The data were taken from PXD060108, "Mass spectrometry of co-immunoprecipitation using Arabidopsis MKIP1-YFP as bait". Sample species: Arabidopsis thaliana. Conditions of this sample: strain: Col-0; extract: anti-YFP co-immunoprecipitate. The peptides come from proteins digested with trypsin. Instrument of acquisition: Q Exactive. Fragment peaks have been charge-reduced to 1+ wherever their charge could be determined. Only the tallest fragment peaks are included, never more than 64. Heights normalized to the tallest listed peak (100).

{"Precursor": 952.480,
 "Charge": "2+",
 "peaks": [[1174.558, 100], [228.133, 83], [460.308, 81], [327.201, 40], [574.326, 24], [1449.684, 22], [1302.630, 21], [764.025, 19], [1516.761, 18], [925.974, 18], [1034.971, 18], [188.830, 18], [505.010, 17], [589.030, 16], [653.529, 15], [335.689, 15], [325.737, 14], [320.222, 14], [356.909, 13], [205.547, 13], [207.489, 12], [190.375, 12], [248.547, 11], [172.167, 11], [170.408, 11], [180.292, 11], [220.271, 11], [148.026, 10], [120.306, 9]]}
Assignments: {"y12": 1174.56, "b2": 228.13, "b3": 327.20, "y6": 574.33, "y14": 1449.68, "y13": 1302.63}
Candidate: LNVQFQGEEGIDAGGLTR
ID confidence: 0.90
Modifications: none
Elemental formula: C81H130N24O29
Explained intensity: 43%
Cleavages seen: 6 of 17
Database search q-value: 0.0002
Precursor neutral mass: 1902.945 Da